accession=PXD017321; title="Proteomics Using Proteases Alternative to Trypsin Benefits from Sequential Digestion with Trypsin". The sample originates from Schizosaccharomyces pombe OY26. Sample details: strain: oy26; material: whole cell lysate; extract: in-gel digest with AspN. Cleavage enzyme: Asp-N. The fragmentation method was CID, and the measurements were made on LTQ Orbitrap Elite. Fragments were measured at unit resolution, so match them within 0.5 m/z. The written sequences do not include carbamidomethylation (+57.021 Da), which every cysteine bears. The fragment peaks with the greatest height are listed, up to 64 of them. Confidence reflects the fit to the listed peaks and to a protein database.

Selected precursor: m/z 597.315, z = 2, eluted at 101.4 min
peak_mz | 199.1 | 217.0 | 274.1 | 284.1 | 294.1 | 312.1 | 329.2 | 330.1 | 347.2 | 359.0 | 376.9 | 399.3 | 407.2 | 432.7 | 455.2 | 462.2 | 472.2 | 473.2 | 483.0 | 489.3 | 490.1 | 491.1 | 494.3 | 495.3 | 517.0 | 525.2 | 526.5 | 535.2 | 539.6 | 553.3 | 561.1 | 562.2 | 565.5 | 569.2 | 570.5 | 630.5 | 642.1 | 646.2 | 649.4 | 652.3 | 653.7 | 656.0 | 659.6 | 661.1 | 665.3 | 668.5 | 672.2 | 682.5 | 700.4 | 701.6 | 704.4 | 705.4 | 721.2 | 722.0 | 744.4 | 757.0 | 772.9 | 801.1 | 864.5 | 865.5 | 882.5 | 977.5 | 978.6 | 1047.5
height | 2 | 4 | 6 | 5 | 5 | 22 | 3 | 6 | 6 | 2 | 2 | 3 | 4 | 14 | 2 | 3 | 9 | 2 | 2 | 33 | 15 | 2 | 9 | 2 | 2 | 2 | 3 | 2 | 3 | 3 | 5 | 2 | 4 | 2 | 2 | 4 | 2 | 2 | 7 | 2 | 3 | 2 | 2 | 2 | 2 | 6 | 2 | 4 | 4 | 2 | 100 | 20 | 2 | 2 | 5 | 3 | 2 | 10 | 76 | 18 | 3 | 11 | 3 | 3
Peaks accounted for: y2+ = 294.1, y3+ = 407.2, y4+ = 494.3, y6+ = 704.4, y7+ = 864.5, y7++ = 432.7, y8+ = 977.5, y8++ = 489.3, b2+ = 217.0, b3+ = 330.1, b4+ = 490.1, b6+ = 700.4, b9+ = 1047.5, b2-H2O+ = 199.1, b3-H2O+ = 312.1, b4-H2O+ = 472.2, b5-H2O+ = 569.2, a4+ = 462.2, b4+ isotope = 491.1, y4+ isotope = 495.3, y6+ isotope = 705.4, y7+ isotope = 865.5, y8+ isotope = 978.6
Proposed sequence: DTICPLSIFK [almost certain]
Formula: C54H88N12O16S
Explained intensity: 74%
Backbone bonds with an ion: 7 of 9
Protein match: Probable acid phosphatase SPBC4.06 (SPBC4.06, Q9USS6)
Residues: 433-442
Observed mass: 1192.615 Da
Residues the ladder does not order: D1-T2, P5-L6